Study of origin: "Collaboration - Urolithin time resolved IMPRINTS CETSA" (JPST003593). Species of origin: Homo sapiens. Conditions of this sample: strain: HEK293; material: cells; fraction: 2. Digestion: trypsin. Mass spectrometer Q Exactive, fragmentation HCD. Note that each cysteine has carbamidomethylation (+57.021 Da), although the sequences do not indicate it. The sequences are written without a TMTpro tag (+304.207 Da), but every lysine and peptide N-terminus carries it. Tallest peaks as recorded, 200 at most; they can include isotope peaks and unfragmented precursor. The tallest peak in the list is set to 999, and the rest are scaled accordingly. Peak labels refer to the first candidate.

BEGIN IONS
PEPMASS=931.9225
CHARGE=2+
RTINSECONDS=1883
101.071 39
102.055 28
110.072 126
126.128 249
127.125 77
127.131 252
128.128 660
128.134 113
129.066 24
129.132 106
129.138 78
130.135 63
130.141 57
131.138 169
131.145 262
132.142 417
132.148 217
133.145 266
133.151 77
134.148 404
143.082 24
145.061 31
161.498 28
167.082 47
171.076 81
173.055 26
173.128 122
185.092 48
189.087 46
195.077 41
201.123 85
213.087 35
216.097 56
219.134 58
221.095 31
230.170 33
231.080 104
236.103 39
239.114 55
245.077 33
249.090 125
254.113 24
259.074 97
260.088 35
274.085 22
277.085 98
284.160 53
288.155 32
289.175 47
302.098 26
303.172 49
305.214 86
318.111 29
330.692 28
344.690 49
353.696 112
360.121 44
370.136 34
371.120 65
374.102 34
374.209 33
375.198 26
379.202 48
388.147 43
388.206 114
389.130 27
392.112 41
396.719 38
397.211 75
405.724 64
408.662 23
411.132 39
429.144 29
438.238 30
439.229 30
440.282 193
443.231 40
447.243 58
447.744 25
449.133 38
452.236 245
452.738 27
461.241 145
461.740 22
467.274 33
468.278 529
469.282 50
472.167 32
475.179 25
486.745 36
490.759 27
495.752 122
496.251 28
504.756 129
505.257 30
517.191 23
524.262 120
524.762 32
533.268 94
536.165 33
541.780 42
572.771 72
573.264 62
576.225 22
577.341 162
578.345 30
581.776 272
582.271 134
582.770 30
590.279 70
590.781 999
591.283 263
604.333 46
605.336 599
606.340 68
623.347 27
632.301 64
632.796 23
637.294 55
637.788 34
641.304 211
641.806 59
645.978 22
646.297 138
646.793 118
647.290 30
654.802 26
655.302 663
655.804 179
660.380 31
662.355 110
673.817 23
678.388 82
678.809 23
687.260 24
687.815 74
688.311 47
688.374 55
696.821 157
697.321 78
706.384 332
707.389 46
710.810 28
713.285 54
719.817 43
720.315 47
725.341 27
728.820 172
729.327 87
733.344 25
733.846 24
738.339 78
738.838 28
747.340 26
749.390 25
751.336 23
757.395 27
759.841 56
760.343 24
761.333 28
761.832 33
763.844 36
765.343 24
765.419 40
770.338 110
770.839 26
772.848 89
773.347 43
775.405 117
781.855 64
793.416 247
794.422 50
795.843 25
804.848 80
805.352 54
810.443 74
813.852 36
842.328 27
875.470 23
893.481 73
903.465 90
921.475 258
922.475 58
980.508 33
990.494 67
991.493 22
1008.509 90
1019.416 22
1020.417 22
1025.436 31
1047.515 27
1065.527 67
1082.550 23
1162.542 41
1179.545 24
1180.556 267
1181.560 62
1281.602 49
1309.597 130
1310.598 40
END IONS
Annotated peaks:
  101.071 immonium Q
  102.055 immonium E
  110.072 immonium H
  126.128 reporter ion
  127.125 reporter ion
  127.131 reporter ion
  128.128 reporter ion
  128.134 reporter ion
  129.132 reporter ion
  129.138 reporter ion
  130.135 reporter ion
  130.141 reporter ion
  131.138 reporter ion
  131.145 reporter ion
  132.142 reporter ion
  132.148 reporter ion
  133.145 reporter ion
  133.151 reporter ion
  134.148 reporter ion
  145.061 internal SG
  171.076 internal TS-H2O
  173.055 internal GD
  189.087 internal TS
  201.123 y2-H2O
  216.097 internal SQ
  219.134 y2
  221.095 internal M(+15.99)T-CO
  231.080 internal M(+15.99)T-H2O
  239.114 internal HT
  245.077 internal DE
  249.090 internal M(+15.99)T
  259.074 internal EM(+15.99)-H2O
  260.088 internal SGD
  277.085 internal EM(+15.99)
  288.155 y3-H2O
  302.098 internal GDE
  305.214 whole tag
  374.102 internal DEM(+15.99)-H2O
  388.147 internal QSGD
  389.130 internal SGDE
  392.112 internal DEM(+15.99)
  440.282 a1
  449.133 internal GDEM(+15.99)
  468.278 b1
  469.282 b1 isotope
  524.262 b7-H2O^2+
  524.762 b7-H2O^2+ isotope
  533.268 b7^2+
  577.341 a2
  578.345 a2 isotope
  581.776 b8-H2O^2+
  590.781 b8^2+
  591.283 b8^2+ isotope
  605.336 b2
  606.340 b2 isotope
  646.297 b9-H2O^2+
  646.793 b9-H2O^2+ isotope
  647.290 b9-H2O^2+ 2nd isotope
  655.302 b9^2+
  655.804 b9^2+ isotope
  678.388 a3
  688.374 b3-H2O
  706.384 b3
  707.389 b3 isotope
  719.817 b10-H2O^2+
  720.315 b10-H2O^2+ isotope
  728.820 b10^2+
  729.327 b10^2+ isotope
  765.419 a4
  770.338 b11-H2O^2+
  770.839 b11-H2O^2+ isotope
  775.405 b4-H2O
  793.416 b4
  794.422 b4 isotope
  813.852 b12-H2O^2+
  893.481 a5
  903.465 b5-H2O
  921.475 b5
  922.475 b5 isotope
  980.508 a6
  990.494 b6-H2O
  991.493 b6-H2O isotope
  1008.509 b6
  1047.515 b7-H2O
  1065.527 b7
  1162.542 b8-H2O
  1180.556 b8
  1181.560 b8 isotope
  1281.602 a9
  1309.597 b9
  1310.598 b9 isotope
Matches:
#1 YHTSQSGDEM(+15.99)TSLS (0.99)
Modified residues: oxidation on M10; Formula: C70[13C]7H120N18[15N]2O31S; Monoisotopic mass: 1861.8325 Da; Mass error: -1.1 ppm; Matched intensity: 70%; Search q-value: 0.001; Organism: Homo sapiens; Termini: one end was not made by the enzyme; Residues whose order the peaks leave open: T11-S12, L13-S14